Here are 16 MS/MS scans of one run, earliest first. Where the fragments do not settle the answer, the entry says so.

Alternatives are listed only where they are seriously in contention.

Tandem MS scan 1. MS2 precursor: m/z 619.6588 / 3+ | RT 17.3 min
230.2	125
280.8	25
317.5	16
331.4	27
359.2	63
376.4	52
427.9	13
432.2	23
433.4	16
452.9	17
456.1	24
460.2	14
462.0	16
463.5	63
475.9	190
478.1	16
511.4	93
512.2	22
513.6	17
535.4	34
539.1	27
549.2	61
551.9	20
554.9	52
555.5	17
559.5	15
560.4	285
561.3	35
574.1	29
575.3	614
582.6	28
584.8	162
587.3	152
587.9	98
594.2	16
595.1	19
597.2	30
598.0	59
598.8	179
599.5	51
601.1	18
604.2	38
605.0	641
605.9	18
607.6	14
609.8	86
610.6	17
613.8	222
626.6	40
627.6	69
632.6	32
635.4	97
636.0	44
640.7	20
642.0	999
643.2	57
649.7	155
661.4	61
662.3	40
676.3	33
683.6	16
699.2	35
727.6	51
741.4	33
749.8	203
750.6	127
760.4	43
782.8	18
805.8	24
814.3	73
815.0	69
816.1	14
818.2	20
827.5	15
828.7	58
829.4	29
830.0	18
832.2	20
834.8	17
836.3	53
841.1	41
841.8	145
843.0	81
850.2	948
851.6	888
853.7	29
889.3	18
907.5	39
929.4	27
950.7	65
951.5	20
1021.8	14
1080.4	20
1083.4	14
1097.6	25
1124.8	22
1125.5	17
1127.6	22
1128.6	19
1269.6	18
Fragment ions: nothing assigned
Rank 1: unknown
Neutral mass: 1855.955 Da

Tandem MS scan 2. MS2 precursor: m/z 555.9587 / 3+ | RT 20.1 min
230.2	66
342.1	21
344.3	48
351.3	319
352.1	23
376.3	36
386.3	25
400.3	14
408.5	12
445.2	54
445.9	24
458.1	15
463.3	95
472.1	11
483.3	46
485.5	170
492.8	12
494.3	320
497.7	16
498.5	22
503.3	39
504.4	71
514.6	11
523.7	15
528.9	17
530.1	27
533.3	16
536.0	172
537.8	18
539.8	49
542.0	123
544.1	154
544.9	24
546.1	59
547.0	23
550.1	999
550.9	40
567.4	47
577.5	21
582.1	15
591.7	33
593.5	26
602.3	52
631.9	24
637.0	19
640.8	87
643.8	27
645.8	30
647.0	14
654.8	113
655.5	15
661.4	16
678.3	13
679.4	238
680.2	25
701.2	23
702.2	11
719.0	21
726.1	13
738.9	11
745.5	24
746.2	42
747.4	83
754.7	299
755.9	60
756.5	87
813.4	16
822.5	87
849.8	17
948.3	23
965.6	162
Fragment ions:
ion	m/z
y1 +K(tmt)	376.3
y2 +S	463.3
y4++ +SE(na)	351.3
y8++	567.4
y9++ +F	640.8
b1 +(tmt)-R	386.3
b4++ +FPG	344.3
b6 +YD	965.6
b6++	483.3
b9++ +SE(na)S	645.8
y2-H2O	445.2
precursor-H2O+++	550.1
Rank 1: (tmt)-RFPGYDSESK(tmt) plus a sodium ion in place of a proton (+21.982 Da), site not determined - 0.90
Neutral mass: 1664.854 Da

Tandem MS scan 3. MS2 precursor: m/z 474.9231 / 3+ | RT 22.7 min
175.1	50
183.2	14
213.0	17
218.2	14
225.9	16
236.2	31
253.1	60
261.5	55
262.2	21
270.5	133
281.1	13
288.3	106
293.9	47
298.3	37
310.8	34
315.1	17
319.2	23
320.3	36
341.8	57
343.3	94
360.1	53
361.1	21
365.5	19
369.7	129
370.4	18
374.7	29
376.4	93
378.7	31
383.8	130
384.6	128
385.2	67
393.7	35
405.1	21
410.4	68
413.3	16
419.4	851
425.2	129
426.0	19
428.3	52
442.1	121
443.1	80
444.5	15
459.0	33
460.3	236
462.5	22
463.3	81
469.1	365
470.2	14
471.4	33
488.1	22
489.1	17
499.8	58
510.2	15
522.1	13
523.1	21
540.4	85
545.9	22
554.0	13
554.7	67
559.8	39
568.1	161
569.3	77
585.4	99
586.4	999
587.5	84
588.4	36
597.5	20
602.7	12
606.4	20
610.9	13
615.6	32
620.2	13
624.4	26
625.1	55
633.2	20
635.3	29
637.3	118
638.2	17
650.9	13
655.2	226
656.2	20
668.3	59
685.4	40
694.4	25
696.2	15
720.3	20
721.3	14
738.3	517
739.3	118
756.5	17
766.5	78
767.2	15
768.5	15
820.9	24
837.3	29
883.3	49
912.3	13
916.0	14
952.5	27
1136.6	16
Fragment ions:
ion	m/z
y1 +R	175.1
y2 +I	288.3
y3 +H	425.2
y4 +D	540.4
y5 +D(-h2o)	637.3
y5++	319.2
y6 +T	738.3
y6++	369.7
y7 +V	837.3
y7++	419.4
y8 +D	952.5
b1 +(tmt)-L	343.3
b2 +Q	471.4
b3 +D	586.4
b4 +V	685.4
b5++ +T	393.7
b6++ +D(-h2o)	442.1
b7++ +D	499.8
precursor-H2O+++	469.1
y3 isotope	426.0
b3 isotope	587.5
y5 isotope	638.2
y6 isotope	739.3
Rank 1: (tmt)-LQDVTD(-h2o)DHIR - 0.45; alternatively (tmt)-LQDVT(-h2o)DDHIR - 0.45
The fragments leave the site open.
Organism: Mus musculus | Neutral mass: 1421.747 Da

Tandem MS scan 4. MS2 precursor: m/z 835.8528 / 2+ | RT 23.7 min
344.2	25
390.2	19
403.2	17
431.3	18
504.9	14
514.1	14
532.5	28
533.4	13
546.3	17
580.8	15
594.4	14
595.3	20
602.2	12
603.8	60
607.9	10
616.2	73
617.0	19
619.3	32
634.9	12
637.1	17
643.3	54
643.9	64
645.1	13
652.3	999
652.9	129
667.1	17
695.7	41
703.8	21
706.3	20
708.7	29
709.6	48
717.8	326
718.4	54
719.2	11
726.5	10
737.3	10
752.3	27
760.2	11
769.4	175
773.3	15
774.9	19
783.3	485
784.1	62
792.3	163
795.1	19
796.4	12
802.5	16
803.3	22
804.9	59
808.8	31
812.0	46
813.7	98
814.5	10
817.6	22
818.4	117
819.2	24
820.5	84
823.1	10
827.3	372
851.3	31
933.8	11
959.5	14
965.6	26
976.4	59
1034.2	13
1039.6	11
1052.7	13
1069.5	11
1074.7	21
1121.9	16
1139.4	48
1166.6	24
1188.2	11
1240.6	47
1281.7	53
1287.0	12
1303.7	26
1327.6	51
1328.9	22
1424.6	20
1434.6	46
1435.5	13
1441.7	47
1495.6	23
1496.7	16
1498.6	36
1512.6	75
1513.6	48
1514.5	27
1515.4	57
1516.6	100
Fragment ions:
ion	m/z
y5	619.3
y6 +S	706.3
y7 +N	820.5
y9 +GV	976.4
y10 +Y	1139.4
y11 +T	1240.6
y12 +S	1327.6
b1 +(tmt)-N	344.2
b3 +ST	532.5
b5 +YG	752.3
b7 +VN	965.6
b9 +SN	1166.6
b10 +D(na)	1303.7
b11 +M	1434.6
y7-NH3	803.3
precursor-H2O++	827.3
b3 isotope	533.4
b11 isotope	1435.5
Rank 1: (tmt)-NSTYGVNSNDMMS plus a sodium ion in place of a proton (+21.982 Da), site not determined - 0.90
Neutral mass: 1669.691 Da

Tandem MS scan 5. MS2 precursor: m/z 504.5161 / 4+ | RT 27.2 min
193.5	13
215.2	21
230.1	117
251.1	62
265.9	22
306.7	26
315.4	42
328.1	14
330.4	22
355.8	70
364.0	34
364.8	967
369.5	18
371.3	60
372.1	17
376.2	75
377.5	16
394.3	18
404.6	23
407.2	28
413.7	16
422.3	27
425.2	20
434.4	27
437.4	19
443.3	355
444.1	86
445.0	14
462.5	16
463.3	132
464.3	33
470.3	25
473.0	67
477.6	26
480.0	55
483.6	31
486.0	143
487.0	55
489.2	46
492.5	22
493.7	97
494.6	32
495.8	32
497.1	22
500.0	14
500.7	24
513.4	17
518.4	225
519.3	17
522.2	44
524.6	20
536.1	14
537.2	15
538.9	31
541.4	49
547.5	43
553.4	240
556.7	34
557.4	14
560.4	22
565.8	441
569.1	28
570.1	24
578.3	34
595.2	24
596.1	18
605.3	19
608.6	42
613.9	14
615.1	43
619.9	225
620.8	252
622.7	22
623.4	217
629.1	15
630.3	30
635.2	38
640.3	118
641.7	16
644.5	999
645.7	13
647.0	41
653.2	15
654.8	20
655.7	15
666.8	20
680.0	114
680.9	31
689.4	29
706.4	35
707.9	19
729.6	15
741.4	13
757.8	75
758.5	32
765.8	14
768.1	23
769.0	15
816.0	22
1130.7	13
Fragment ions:
ion	m/z
y1 +K(tmt)	376.2
y2 +S	463.3
y4++ +QD(na)	364.8
y8++	565.8
y9++ +D	623.4
y10++ +L	680.0
b6++	443.3
b10++	644.5
b4-NH3	640.3
y2 isotope	464.3
Rank 1: (tmt)-RDGVLDSVTDQDSK(tmt), carrying a sodium ion in place of a proton (+21.982 Da) at an undetermined site - 0.90
Neutral mass: 2014.035 Da

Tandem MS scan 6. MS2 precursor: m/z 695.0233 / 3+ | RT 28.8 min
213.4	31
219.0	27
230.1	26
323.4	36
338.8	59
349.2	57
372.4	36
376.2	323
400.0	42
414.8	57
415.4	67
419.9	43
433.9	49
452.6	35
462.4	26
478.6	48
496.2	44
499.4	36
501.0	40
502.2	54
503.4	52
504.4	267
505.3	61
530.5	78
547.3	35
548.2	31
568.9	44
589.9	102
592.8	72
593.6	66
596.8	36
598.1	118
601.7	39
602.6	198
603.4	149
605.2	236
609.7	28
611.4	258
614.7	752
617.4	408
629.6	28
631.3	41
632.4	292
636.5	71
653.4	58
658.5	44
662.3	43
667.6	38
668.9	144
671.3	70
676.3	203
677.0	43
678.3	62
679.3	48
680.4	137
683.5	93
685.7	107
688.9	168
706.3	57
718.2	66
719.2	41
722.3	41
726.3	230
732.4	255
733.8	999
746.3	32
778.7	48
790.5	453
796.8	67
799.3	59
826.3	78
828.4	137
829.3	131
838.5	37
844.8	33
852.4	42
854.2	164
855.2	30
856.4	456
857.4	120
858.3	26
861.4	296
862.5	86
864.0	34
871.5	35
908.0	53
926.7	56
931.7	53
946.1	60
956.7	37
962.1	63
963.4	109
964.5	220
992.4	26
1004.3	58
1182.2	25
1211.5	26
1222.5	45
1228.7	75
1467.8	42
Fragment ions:
ion	m/z
y1 +K(tmt)	376.2
y2 +Q	504.4
y3 +L	617.4
y4 +D	732.4
y5 +E	861.4
y9++	614.7
y11++ +SH	726.3
b3 +(tmt)-LC(cam)E	632.4
b5 +SH	856.4
b9	1222.5
b10++ +E	676.3
b11++ +D	733.8
b12++ +L	790.5
b13++ +Q	854.2
y9-H2O++	605.2
a5	828.4
y2 isotope	505.3
b5 isotope	857.4
y5 isotope	862.5
Rank 1: (tmt)-LC(cam)ESHPDAT(-h2o)EDLQK(tmt) - 0.45; alternatively (tmt)-LC(cam)ESHPD(-h2o)ATEDLQK(tmt) - 0.40; alternatively anything else - 0.15
The fragments leave the site open.
Organism: Mus musculus | Neutral mass: 2082.048 Da

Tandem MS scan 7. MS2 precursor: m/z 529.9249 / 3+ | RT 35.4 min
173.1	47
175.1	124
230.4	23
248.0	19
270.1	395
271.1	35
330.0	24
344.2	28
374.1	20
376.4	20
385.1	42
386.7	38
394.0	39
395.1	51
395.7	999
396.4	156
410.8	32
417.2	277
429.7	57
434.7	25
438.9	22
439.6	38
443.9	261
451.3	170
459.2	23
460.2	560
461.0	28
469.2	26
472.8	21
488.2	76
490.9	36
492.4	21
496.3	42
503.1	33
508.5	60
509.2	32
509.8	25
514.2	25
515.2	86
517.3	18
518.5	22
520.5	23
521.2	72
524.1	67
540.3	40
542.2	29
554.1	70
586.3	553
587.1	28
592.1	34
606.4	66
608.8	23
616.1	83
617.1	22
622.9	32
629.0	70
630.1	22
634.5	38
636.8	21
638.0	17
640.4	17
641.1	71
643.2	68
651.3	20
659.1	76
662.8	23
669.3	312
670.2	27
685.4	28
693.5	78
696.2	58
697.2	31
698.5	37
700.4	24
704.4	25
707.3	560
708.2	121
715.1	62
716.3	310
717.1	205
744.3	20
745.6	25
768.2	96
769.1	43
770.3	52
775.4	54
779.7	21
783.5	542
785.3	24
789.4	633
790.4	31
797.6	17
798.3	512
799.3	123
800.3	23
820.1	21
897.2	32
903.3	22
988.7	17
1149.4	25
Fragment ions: nothing assigned
Rank 1: no confident match
Neutral mass: 1586.753 Da

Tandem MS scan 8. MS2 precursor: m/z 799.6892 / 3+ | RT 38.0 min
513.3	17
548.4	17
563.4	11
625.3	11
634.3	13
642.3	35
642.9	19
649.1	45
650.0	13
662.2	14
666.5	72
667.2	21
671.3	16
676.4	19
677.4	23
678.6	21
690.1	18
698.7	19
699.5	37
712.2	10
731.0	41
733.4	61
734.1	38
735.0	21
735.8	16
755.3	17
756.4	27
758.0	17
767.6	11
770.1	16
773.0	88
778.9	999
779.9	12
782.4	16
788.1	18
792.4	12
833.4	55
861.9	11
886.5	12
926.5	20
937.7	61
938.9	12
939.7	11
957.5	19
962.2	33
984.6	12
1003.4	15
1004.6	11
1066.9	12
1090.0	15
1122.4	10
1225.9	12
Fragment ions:
ion	m/z
y6	733.4
y12++	731.0
b7	937.7
Rank 1: (tmt)-VSFASTDEQDAM(ox)DGELVC(cam)R and a sodium ion in place of a proton (+21.982 Da), position not fixed by the fragments - 0.35; alternatively anything else - 0.65
Neutral mass: 2396.046 Da

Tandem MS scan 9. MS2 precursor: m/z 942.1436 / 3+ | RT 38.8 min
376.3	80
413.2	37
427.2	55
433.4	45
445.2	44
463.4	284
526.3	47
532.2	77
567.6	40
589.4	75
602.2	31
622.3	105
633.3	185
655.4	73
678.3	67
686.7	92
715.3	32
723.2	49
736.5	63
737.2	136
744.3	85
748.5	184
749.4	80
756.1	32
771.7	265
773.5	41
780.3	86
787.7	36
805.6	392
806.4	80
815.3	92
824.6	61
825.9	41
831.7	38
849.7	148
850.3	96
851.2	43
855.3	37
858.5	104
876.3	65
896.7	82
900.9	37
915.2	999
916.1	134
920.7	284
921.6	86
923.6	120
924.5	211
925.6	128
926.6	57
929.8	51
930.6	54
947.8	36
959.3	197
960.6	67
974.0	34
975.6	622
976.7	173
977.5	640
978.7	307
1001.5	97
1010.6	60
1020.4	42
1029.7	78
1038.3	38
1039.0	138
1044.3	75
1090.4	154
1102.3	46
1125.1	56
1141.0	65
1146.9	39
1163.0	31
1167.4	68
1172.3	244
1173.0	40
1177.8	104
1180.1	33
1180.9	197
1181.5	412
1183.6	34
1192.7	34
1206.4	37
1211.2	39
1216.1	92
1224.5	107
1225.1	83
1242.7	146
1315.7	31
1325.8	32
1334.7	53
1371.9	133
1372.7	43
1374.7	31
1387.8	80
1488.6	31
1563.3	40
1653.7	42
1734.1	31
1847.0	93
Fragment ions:
ion	m/z
y1 +K(tmt)	376.3
y2 +S	463.4
y4 +GI	633.3
y5 +D	748.5
y6 +G	805.6
y7 +N(deam)	920.7
y8 +G	977.5
y10 +SI	1177.8
y10++	589.4
y21++	1146.9
b3 +(tmt)-QSS	532.2
b7	975.6
b10 +PVA	1242.7
b11 +E	1371.9
b12++ +T	737.2
b13++ +S	780.3
b16 +SSI	1847.0
b22++	1181.5
y8-NH3	960.6
b13-H2O++	771.7
b16-H2O++	915.2
b22-H2O++	1172.3
b6-H2O or b15-H2O++	858.5
y5 isotope	749.4
y6 isotope	806.4
y7 isotope	921.6
b7 isotope	976.7
y8 isotope	978.7
b11 isotope	1372.7
Rank 1: (tmt)-QSSPSC(cam)VPVAETSSSIGN(deam)GDGISK(tmt) picked at isotope +1 - 0.90
Organism: Mus musculus | Neutral mass: 2823.409 Da (M+1 peak) | Order not shown by the fragments: Q1-S3, P4-V7, P8-A10, S15-I16, G21-I22

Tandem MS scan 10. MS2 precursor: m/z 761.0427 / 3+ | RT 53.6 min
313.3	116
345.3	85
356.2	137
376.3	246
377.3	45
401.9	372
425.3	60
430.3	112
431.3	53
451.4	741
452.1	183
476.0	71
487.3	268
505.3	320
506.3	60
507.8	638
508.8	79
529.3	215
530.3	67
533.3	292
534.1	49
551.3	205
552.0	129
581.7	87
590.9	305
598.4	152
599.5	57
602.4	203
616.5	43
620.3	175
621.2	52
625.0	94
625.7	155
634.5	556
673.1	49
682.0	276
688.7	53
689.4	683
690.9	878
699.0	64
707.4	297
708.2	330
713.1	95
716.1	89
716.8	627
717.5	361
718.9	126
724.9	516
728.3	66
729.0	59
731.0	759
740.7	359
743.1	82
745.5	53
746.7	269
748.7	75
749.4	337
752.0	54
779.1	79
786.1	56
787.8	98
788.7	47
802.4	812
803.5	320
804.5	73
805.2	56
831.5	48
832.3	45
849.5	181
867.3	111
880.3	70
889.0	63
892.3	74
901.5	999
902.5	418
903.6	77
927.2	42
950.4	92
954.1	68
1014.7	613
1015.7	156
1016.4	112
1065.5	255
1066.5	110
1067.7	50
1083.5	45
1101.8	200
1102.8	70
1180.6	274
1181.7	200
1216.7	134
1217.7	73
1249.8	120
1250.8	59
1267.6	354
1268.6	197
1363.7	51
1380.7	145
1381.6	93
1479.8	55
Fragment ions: nothing assigned
Rank 1: unassigned
Neutral mass: 2280.106 Da

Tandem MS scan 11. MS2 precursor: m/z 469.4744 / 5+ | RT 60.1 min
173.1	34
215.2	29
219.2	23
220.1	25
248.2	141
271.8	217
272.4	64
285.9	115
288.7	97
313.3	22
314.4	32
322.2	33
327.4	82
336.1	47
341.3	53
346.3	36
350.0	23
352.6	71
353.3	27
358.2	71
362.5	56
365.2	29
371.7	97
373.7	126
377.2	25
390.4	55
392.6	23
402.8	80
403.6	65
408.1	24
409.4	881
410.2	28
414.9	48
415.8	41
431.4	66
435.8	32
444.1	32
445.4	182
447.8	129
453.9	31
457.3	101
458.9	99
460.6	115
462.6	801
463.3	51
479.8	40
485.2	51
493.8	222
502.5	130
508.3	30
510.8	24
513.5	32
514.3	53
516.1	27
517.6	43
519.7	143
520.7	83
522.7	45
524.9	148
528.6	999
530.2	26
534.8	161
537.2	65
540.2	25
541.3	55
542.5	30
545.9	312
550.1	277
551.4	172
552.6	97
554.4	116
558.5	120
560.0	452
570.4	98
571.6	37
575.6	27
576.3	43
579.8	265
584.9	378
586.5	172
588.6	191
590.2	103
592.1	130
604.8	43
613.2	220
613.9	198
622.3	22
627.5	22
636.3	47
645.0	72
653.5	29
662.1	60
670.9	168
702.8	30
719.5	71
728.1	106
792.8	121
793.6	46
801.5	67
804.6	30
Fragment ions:
ion	m/z
y3++ +SLK(tmt)	288.7
y5 +LD	804.6
y7++ +NH	528.6
y8++ +L	584.9
y9+++ +G	409.4
y10++ +D	670.9
y10+++	447.8
y11++ +N	728.1
y12+++ +F	534.8
b2 +K(tmt)V	457.3
b3 +I	570.4
b3++	285.9
b5++ +TA	371.7
b6++ +F	445.4
b7++ +N	502.5
b8++ +D	560.0
b9++ +G	588.6
y3-H2O or y13+++	558.5
b3 isotope	571.6
Rank 1: K(tmt)VITAFNDGLNHLDSLK(tmt) - 0.85; alternatively (tmt)-KVITAFNDGLNHLDSLK(tmt) - 0.10
The fragments leave the site open.
Neutral mass: 2342.336 Da | Order not shown by the fragments: K1-V2, T4-A5, N11-H12, L13-D14, S15-K17

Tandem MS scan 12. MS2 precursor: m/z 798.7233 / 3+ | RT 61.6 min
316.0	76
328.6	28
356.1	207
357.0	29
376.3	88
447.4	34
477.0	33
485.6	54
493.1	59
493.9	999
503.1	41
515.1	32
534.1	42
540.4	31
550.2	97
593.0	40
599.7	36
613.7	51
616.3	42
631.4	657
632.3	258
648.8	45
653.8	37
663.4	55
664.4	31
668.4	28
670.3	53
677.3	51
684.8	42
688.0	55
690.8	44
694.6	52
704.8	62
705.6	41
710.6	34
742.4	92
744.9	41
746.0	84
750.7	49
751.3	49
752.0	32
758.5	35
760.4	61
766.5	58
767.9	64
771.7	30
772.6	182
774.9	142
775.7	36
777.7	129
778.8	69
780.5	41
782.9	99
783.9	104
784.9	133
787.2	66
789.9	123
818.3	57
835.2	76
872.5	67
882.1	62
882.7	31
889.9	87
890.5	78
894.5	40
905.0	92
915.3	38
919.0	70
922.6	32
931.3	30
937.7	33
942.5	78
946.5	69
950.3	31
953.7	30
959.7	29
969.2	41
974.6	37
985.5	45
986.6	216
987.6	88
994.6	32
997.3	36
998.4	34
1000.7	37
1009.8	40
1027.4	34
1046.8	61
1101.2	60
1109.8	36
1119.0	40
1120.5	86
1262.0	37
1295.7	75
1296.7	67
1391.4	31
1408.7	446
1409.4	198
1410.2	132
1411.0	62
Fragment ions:
ion	m/z
y1 +K(tmt)	376.3
y2 +A	447.4
y4 +PS	631.4
y5 +E	760.4
y7 +PE	986.6
y7++	493.9
y8++ +L	550.2
y15++	889.9
y16++ +L	946.5
b6	616.3
b8 +M(ox)M	894.5
b13	1295.7
b14 +L	1408.7
y6-NH3	872.5
y4 isotope	632.3
y7 isotope	987.6
b13 isotope	1296.7
Rank 1: NGMTVLM(ox)MGSADALPEEPSAK(tmt) - 0.80; alternatively NGMTVLMM(ox)GSADALPEEPSAK(tmt) - 0.15
The fragments leave the site open.
Organism: Mus musculus | Neutral mass: 2393.148 Da

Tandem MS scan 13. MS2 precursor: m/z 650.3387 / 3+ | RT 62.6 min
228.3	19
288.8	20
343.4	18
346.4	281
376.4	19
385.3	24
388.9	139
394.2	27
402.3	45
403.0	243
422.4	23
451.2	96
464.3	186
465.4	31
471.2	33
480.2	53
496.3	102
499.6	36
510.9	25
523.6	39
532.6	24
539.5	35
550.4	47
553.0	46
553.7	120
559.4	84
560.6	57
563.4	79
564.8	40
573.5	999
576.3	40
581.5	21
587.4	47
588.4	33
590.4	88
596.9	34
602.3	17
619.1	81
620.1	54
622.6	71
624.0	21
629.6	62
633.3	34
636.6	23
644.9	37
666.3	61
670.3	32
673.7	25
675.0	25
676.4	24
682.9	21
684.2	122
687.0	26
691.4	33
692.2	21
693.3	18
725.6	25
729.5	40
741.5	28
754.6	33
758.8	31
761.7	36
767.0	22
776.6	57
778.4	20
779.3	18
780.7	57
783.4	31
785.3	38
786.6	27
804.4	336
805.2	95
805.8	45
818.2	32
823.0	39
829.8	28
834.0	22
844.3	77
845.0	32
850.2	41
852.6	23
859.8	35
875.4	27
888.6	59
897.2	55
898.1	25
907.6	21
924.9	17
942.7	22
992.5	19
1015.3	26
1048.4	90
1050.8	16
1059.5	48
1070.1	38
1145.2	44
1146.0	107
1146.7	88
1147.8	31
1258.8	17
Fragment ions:
ion	m/z
y3 +PLR	385.3
y6 +GQN	684.2
y7 +C(cam)	844.3
y8++ +F	496.3
y9 +G	1048.4
y10++ +P	573.5
b2 +(tmt)-D(-h2o)H	464.3
b4 +IN	691.4
b4++	346.4
b5 +L	804.4
b5++	403.0
b6++ +P	451.2
b8++ +GF	553.7
b3-H2O	559.4
b2 isotope	465.4
b5 isotope	805.2
Rank 1: (tmt)-D(-h2o)HINLPGFC(cam)GQNPLR - 0.85; alternatively anything else - 0.15
Neutral mass: 1947.994 Da | Order not shown by the fragments: D1-H2, I3-N4, G10-N12, P13-R15

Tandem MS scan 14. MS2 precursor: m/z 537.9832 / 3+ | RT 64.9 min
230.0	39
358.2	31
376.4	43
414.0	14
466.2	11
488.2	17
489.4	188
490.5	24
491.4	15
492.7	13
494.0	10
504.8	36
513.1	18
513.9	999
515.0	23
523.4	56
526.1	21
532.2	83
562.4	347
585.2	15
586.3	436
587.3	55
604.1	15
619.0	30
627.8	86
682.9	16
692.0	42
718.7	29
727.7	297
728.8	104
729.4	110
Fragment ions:
ion	m/z
y1 +K(tmt)	376.4
y2 +L	489.4
y7++	513.9
y9++ +ID	627.8
b3 +(tmt)-QID	586.3
b8++	562.4
y7-H2O++	504.8
precursor-H2O+++	532.2
y2 isotope	490.5
b3 isotope	587.3
Rank 1: (tmt)-QIDLSTVDLK(tmt) plus a sodium ion in place of a proton (+21.982 Da), site not determined - 0.90
Neutral mass: 1610.928 Da

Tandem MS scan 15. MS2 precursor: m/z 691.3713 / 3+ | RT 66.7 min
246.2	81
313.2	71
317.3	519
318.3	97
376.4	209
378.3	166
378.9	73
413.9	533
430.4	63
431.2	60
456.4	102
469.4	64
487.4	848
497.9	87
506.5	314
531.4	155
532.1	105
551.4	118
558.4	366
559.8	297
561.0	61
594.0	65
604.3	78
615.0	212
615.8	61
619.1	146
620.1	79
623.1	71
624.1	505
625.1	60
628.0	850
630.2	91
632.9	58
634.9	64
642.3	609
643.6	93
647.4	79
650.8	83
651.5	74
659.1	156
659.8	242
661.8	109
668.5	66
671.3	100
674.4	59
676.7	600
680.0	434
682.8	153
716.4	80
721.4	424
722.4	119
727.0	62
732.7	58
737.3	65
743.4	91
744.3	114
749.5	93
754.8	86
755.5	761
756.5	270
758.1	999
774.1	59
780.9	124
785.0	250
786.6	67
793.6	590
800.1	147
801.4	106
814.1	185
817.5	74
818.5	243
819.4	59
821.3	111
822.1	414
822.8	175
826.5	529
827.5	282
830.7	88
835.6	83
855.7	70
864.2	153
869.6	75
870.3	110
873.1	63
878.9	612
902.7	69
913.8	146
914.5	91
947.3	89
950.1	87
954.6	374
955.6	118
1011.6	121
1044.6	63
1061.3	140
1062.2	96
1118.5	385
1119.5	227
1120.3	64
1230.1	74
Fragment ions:
ion	m/z
y2 +AR	246.2
y3 +A	317.3
y4 +I	430.4
y5 +G	487.4
y6 +A	558.4
y7 +Y	721.4
y8 +N(-nh3)	818.5
y9 +E	947.3
y10++ +N	531.4
y11 +G	1118.5
y11++	559.8
y12++ +Q	624.1
y13++ +A	659.8
b2 +(tmt)-LL	456.4
b4 +GE	642.3
b5 +I	755.5
b6 +A	826.5
b7 +Q	954.6
b8 +G	1011.6
b10++ +NE	628.0
b11++ +N(-nh3)	676.7
b12++ +Y	758.1
b13++ +A	793.6
b14++ +G	822.1
b15++ +I	878.9
b16++ +A	914.5
y5-H2O	469.4
y8-NH3	801.4
b10-H2O++	619.1
b15-H2O++	869.6
y7 isotope	722.4
b5 isotope	756.5
y8 isotope	819.4
b6 isotope	827.5
b7 isotope	955.6
y11 isotope	1119.5
Rank 1: (tmt)-LLGEIAQGNEN(-nh3)YAGIAAR - 0.55; alternatively (tmt)-LLGEIAQGN(-nh3)ENYAGIAAR - 0.15; alternatively anything else - 0.30
The fragments leave the site open.
Neutral mass: 2071.092 Da

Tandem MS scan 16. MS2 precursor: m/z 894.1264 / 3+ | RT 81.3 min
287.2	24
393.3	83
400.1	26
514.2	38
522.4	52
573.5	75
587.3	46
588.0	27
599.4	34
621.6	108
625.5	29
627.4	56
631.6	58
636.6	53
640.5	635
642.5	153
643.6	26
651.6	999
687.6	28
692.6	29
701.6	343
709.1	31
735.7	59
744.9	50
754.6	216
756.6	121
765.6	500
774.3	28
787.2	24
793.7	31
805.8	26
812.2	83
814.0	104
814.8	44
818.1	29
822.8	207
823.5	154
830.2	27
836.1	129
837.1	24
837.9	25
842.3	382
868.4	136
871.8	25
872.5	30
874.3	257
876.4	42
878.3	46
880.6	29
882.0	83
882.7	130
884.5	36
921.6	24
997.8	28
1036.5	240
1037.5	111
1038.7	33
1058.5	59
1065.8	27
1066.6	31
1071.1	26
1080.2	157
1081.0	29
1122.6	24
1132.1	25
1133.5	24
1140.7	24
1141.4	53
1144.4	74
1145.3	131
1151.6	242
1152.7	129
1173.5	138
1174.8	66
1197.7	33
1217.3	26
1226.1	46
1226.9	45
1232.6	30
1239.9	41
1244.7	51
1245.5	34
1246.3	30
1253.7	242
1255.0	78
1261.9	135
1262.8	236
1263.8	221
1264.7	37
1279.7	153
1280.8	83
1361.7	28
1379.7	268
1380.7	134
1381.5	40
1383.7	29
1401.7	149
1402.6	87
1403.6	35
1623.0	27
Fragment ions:
ion	m/z
y3 +AFR	393.3
y4 +E	522.4
y5 +E	651.6
y9	1279.7
y9++	640.5
y11++ +LD	754.6
y12 +D	1623.0
y12++	812.2
y13++ +D(na)	880.6
y18++	1141.4
y19++ +I	1197.7
b1 +(tmt)-G	287.2
b5	627.4
b7 +FF	921.6
b8 +D(na)	1058.5
b9 +D	1173.5
b11 +LD	1401.7
b11++	701.6
b16++	1080.2
b19++ +EAF	1253.7
y9-NH3	1262.8
b11-H2O	1383.7
y9-NH3 isotope	1263.8
y9 isotope	1280.8
b11 isotope	1402.6
Rank 1: (tmt)-GIGGIFFDDLDSPSK(tmt)EEAFR + a sodium ion in place of a proton (+21.982 Da) (site open) - 0.90
Organism: Mus musculus | Neutral mass: 2679.357 Da

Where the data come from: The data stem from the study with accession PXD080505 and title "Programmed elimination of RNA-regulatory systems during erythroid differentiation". Species listed for the study: Homo sapiens and Mus musculus. Peptides were generated by digestion with trypsin. Fragment ions were generated by CID. Fragment masses are of low resolution, good to about 0.5 m/z.